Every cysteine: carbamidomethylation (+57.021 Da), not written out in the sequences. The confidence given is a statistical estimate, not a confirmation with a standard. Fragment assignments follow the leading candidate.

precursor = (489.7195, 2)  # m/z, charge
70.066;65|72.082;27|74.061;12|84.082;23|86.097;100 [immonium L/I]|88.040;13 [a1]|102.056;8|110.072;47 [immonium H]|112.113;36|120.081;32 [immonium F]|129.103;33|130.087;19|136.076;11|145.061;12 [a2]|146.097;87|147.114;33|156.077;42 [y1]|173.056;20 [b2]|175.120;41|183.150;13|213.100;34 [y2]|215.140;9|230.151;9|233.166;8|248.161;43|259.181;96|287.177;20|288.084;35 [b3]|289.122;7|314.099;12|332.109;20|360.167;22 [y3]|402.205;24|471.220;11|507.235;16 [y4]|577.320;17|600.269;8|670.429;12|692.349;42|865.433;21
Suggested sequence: DGDALFFGH 99%
Mods: none
Formula: C45H59N11O14
Mass error: +0.2 ppm
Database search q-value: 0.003
Protein match: Ketol-acid reductoisomerase (NADP(+)) (ilvC, A0ABY3YYL1)
Residues: 100-108
Species: Streptomyces rimosus
Order taken from the database: D1-G2, A4-L5

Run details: Species: Streptomyces rimosus subsp. rimosus. Sample conditions: material: cells. For digestion, trypsin was used. Acquisition was done on Q Exactive HF. Fragments with a clear isotope pattern were recalculated as singly charged ions.